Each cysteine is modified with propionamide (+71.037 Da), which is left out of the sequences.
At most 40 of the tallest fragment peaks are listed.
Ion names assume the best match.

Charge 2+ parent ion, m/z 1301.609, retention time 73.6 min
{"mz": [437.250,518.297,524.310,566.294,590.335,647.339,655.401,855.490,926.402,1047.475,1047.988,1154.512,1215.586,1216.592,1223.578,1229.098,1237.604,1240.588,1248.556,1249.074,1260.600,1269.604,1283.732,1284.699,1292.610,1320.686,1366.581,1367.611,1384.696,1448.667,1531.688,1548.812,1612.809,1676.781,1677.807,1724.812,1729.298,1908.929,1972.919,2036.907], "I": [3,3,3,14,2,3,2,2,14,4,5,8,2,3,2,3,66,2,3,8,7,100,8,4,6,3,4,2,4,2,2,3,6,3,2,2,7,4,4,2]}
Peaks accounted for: {"y3": 437.250, "y4": 566.294, "y7": 926.402, "y9": 1154.512, "y11": 1366.581, "b14": 1448.667, "b16": 1676.781, "b19": 2036.907, "b19-CH4SO": 1972.919, "parent-CH4SO++": 1269.604}
Candidate: AAGLATM(+15.99)ISTM(+15.99)RPDIDNMDEYVR (low, 60%); none of these (low, 40%)

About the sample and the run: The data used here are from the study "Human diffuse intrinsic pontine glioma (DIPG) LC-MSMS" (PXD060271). Sample origin: Homo sapiens. Cleavage enzyme: trypsin. Fragmentation by HCD; spectra measured on Q Exactive HF.